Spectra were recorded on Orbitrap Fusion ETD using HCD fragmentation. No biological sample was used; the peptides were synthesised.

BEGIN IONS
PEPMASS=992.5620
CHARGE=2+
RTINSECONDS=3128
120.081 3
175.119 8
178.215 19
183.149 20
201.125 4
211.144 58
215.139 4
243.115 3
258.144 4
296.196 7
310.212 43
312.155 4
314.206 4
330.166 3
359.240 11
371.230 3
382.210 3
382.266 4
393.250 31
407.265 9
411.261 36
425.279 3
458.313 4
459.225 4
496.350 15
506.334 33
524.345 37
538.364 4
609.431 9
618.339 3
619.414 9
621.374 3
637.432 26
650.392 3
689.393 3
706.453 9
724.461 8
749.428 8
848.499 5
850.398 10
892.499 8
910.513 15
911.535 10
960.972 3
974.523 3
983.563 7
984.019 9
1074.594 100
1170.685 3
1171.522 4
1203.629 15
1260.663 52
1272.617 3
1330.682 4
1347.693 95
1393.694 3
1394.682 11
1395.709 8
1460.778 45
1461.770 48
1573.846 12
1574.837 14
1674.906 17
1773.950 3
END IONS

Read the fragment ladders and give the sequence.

The precursor ion (m/z 992.5620, charge 2+) has a neutral mass of 1983.109 Da.

y-ion ladder, read starting at the C-terminus, from H2O plus a proton (19.018):
y1 175.119: +156.101 = R
y3 359.240: +184.121 = a mass that would fit A + L/I
y4 458.313: +99.073 = V
y5 621.374: +163.061 = Y
y6 749.428: +128.054 = Q
y7 848.499: +99.071 = V
y9 1074.594: +226.095 = a mass that would fit E + P
y10 1203.629: +129.035 = E
y11 1260.663: +57.034 = G
y12 1347.693: +87.030 = S
y13 1460.778: +113.085 = L/I
y14 1573.846: +113.068 = L/I
y15 1674.906: +101.060 = T
Last y ion to MH+: 309.21 = residues not identified by this step

From the N-terminus, the b series, with one proton (1.007) as its origin:
b2 211.144: +210.137 = a mass that would fit L/I + P
b3 310.212: +99.068 = V
b4 411.261: +101.049 = T
b5 524.345: +113.084 = L/I
b6 637.432: +113.087 = L/I
b7 724.461: +87.029 = S
b9 910.513: +186.052 = a mass that would fit A + D, or E + G

Together the steps give (210.137 Da)VTLLSGE(226.095 Da)VQYV(184.121 Da)R, with each open stretch written as its mass. L stands for leucine or isoleucine, which have the same mass.

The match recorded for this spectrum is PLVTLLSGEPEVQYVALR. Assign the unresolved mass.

Gap 210.137 -> PL (210.137)
Gap 226.095 -> PE (226.095)
Gap 184.121 -> AL (184.121)
The peptide's calculated mass is 1983.104 Da.

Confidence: 99%
Matched peaks: 175.119 = y1, 183.149 = a2, 201.125 = internal VT, 211.144 = b2, 215.139 = internal TL, 258.144 = internal LSG, 296.196 = internal LVT-H2O, 310.212 = b3, 314.206 = internal LVT, 359.240 = y3, 371.230 = internal LLSG, 393.250 = b4-H2O, 411.261 = b4, 458.313 = y4, 496.350 = a5, 506.334 = b5-H2O, 524.345 = b5, 609.431 = a6, 619.414 = b6-H2O, 621.374 = y5, 637.432 = b6, 706.453 = b7-H2O, 724.461 = b7, 749.428 = y6, 848.499 = y7, 910.513 = b9, 983.563 = parent-H2O++, 1074.594 = y9, 1203.629 = y10, 1260.663 = y11, 1330.682 = y12-NH3, 1347.693 = y12, 1460.778 = y13, 1461.770 = y13 13C, 1573.846 = y14, 1574.837 = y14 13C, 1674.906 = y15, 1773.950 = y16